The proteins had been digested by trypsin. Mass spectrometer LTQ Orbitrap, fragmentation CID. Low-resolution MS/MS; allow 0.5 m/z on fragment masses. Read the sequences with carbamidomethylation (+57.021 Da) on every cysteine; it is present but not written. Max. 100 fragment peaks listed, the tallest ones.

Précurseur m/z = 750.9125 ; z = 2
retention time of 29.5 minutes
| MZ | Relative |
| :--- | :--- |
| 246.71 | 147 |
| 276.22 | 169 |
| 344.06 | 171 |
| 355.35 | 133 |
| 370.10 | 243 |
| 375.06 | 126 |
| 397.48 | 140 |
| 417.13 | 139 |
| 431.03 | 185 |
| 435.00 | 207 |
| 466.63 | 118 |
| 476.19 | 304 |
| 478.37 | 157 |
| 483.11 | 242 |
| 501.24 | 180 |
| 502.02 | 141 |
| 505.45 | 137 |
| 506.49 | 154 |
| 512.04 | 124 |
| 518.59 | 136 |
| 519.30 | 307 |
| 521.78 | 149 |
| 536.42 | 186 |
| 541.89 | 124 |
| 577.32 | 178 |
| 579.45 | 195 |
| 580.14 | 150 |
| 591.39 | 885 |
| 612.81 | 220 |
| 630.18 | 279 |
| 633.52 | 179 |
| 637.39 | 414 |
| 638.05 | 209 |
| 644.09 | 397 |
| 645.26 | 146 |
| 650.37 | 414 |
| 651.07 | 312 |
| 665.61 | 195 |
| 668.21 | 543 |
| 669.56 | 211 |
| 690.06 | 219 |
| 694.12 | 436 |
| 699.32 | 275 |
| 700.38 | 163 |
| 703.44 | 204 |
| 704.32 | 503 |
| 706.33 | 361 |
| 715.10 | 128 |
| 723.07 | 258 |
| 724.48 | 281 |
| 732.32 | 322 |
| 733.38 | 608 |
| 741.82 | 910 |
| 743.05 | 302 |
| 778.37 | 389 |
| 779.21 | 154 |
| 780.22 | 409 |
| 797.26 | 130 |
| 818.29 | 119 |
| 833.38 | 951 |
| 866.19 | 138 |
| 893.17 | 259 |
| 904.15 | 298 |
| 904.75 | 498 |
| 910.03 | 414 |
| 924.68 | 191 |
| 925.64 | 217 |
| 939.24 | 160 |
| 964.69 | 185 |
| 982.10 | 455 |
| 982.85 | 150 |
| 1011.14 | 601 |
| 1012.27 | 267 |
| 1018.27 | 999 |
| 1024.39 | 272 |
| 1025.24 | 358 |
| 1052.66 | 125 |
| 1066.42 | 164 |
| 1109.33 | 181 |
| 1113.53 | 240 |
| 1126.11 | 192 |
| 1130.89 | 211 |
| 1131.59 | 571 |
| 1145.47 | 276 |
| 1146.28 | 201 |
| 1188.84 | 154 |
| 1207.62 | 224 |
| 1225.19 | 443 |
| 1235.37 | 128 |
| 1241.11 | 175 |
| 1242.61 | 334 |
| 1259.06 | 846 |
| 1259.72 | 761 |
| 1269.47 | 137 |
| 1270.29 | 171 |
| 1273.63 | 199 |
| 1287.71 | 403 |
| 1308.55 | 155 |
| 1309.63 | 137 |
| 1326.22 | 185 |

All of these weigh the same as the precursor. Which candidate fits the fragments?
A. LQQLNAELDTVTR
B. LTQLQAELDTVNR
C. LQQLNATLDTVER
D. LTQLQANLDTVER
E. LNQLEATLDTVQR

The answer is LQQLNAELDTVTR, option A. Compare the matched b and y ions: 22 for A, 6 for B, 13 for C, 5 for D and 7 for E.

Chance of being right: 99%
Marked peaks:
y2 +TR 276.22
y3 +V 375.06
y4 +T 476.19
y5 +D 591.39
y6 +L 704.32
y7 +E 833.38
y7(2+) 417.13
y9 +NA 1018.27
y10 +L 1131.59
y11 +Q 1259.72
b3 +LQQ 370.10
b4 +L 483.11
b6 +NA 668.21
b7 +E 797.26
y10-H2O 1113.53
b5-NH3 580.14
b11-H2O 1207.62
b12-H2O 1308.55
precursor-H2O(2+) 741.82